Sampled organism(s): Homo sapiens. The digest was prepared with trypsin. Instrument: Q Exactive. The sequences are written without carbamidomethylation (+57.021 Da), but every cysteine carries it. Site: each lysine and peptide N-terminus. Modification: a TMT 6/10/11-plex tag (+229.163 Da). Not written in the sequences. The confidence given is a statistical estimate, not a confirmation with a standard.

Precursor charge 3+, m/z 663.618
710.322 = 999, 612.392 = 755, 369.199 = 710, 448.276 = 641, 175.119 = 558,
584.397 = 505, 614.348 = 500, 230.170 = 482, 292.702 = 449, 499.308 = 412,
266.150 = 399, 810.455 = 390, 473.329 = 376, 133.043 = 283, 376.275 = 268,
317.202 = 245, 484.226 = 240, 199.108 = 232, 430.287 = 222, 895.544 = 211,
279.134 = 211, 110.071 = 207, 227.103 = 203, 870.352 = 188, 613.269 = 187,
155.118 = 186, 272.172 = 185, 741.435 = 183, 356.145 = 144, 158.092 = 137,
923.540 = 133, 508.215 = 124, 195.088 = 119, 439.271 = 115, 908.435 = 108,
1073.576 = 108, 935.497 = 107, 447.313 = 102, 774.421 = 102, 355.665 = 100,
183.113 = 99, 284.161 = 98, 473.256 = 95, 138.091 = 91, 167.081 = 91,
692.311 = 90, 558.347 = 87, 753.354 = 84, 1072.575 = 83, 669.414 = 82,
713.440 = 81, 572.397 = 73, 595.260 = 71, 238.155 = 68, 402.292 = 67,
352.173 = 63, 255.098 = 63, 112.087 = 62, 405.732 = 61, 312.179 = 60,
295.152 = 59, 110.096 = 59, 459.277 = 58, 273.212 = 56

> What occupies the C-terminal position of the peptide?
Arginine, symbol R.

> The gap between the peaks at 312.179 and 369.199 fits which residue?
Subtraction gives 57.020, which matches the residue mass of glycine (G) (57.021).

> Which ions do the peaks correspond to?
175.119,y1
312.179,y2
369.199,y3
484.226,y4
613.269,y5
710.322,y6
355.665,y6^2+
870.352,y7
317.202,b1
430.287,b2
158.092,y1-17
295.152,y2-17
352.173,y3-17
595.260,y5-18
692.311,y6-18
499.308,b3-98
612.392,b4-98
741.435,b5-98
908.435,b6-98
402.292,a2
195.088,internal GH
199.108,internal PE-28
227.103,internal PE
110.071,imm(H)
112.087,imm(R-17)
133.043,imm(C(cam))
230.170,cleaved tag

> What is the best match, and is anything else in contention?
SLS(+79.97)IES(+79.97)LCPEDGHR
Probability correct: 99%
Competing matches: none

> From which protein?
StAR-related lipid transfer protein 8 (STARD8, Q92502), residues 233 to 246.

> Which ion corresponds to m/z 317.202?
Assignment for m/z 317.202: b1, i.e. the first residue (S), charge 1+.

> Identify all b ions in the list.
b1 and b2.

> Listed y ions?
y1, y2, y3, y4, y5, y6 and y7.